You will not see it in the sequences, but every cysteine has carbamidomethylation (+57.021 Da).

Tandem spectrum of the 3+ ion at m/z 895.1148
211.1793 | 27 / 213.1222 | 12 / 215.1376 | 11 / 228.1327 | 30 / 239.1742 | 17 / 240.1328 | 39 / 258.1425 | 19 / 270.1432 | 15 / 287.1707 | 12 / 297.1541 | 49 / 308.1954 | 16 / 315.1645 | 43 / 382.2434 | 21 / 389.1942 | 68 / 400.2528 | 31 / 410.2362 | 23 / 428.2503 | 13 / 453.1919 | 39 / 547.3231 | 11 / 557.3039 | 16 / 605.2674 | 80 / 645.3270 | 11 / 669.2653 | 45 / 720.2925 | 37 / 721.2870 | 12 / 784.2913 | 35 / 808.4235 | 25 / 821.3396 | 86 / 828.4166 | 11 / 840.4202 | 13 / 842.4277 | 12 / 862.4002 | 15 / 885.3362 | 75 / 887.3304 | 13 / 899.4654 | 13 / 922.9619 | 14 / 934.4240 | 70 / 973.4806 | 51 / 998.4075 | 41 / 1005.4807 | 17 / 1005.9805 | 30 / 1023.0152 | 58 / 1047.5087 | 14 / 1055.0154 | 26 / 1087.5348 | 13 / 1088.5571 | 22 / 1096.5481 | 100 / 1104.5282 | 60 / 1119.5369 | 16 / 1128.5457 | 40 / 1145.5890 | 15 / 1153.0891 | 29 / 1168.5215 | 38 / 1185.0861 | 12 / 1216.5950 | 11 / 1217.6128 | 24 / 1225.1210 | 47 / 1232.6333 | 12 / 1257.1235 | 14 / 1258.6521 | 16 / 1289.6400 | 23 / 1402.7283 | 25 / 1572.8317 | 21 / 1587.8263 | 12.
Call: GIGSLFVTNDREIIGILTDTDM(+15.99)MR
Probability correct: 0.50
Competing matches: GIGSLFVTNDREIIGILTDTDMM(+15.99)R [0.45]
Localization is not certain.
Source protein: CBS domain-containing protein (NITMOv2_1775, A0A0K2GB69)
Position in protein: 34-57
Protein's organism: Nitrospira moscoviensis
Ions assigned, taking the likeliest candidate: 453.1919 (y3); 669.2653 (y5); 784.2913 (y6); 885.3362 (y7); 1168.5215 (y10); 840.4202 (y14++); 1005.4807 (y17++); 1055.0154 (y18++); 1128.5457 (y19++); 1185.0861 (y20++); 1257.1235 (y22++); 228.1327 (b3); 315.1645 (b4); 428.2503 (b5); 1289.6400 (b12); 645.3270 (b12++); 1402.7283 (b13); 1572.8317 (b15); 389.1942 (y3-CH4SO); 605.2674 (y5-CH4SO); 720.2925 (y6-CH4SO); 821.3396 (y7-CH4SO); 934.4240 (y8-CH4SO); 1047.5087 (y9-CH4SO); 1104.5282 (y10-CH4SO); 1217.6128 (y11-CH4SO); 808.4235 (y14-CH4SO++); 973.4806 (y17-CH4SO++); 1023.0152 (y18-CH4SO++); 1096.5481 (y19-CH4SO++); 1119.5369 (y19-H2O++); 1153.0891 (y20-CH4SO++); 1225.1210 (y22-CH4SO++); 297.1541 (b4-H2O); 410.2362 (b5-H2O); 557.3039 (b6-H2O); 287.1707 (a4); 400.2528 (a5); 240.1328 (internal-IGS-H2O); 258.1425 (internal-IGS); 1005.9805 (y17++ M+1)

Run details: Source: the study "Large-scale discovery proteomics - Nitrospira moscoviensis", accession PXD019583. The specimen is from Nitrospira moscoviensis. Recorded for this sample: run type: fraction series; strain: M-1; genome: NZ_CP011801.1; material: cells; medium: NOB mineral salts medium with nitrite; setting: membrane bioreactor, steady state; extract: soluble protein fraction, high pH reversed-phase fractionated; fraction: high pH fraction 6. Enzymatic digestion was performed using trypsin. Spectra were acquired on Q Exactive.